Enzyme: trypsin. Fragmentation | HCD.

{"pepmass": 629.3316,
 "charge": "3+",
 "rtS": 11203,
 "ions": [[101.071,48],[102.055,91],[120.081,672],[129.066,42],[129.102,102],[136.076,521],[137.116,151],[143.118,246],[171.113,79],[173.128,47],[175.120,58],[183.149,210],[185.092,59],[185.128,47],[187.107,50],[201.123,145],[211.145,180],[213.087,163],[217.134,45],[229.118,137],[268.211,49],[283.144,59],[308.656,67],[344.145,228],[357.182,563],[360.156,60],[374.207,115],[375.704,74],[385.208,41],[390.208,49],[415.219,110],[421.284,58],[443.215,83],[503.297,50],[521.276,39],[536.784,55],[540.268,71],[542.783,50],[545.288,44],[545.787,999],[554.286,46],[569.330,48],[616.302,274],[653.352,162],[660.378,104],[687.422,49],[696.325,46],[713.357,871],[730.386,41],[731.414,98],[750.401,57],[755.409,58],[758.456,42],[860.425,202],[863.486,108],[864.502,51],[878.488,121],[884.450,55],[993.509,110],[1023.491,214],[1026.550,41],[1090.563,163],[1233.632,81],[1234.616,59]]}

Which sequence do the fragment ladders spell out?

A neutral mass of 1884.973 Da follows from the precursor at m/z 629.3316 with charge 3+.

From a start of water plus a proton (19.018), the y ions read from the C-terminal end:
y1 175.120: +156.102 = R
y3 390.208: +215.088 = perhaps N + T, or Q + S (order unknown)
y5 616.302: +226.094 = perhaps E + P (order unknown)
y6 713.357: +97.055 = P
y7 860.425: +147.068 = F
y8 1023.491: +163.066 = Y
y10 1233.632: +210.141 = perhaps L/I + P (order unknown)
Step from the last y ion to MH+: 652.35 = a stretch that the mass alone does not identify

The b ions, taken from the N-terminus, build up from a proton (1.007):
b2 229.118: +228.111 = perhaps D + L/I, or E + V, or M + P (order unknown)
b3 344.145: +115.027 = D
b4 443.215: +99.070 = V
b5 540.268: +97.053 = P
b6 653.352: +113.084 = L/I
b7 750.401: +97.049 = P
b8 863.486: +113.085 = L/I
b9 1026.550: +163.064 = Y

Combined: [228.111 Da]DVPLPLYFP[226.094 Da][215.088 Da]R. These steps give only the mass of each gap. L stands for leucine or isoleucine, which have the same mass.

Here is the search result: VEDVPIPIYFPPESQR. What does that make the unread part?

- VE: calculated 228.111, observed 228.111
- PE: calculated 226.095, observed 226.094
- SQ: calculated 215.091, observed 215.088
Peptide mass: 1884.962 Da (calculated).

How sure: 0.99
Peak annotations:
175.120 y1 +R
390.208 y3 +SQ
616.302 y5 +PE
308.656 y5 2+
713.357 y6 +P
357.182 y6 2+
860.425 y7 +F
1023.491 y8 +Y
1233.632 y10 +PI
229.118 b2 +VE
344.145 b3 +D
443.215 b4 +V
540.268 b5 +P
653.352 b6 +I
750.401 b7 +P
863.486 b8 +I
1026.550 b9 +Y
696.325 y6-NH3
201.123 a2
415.219 a4
183.149 internal PI-CO
211.145 internal PI
374.207 internal PIY
421.284 internal PIPI
521.276 internal PIYF
731.414 internal PIPIYF
101.071 immonium Q
102.055 immonium E
120.081 immonium F
136.076 immonium Y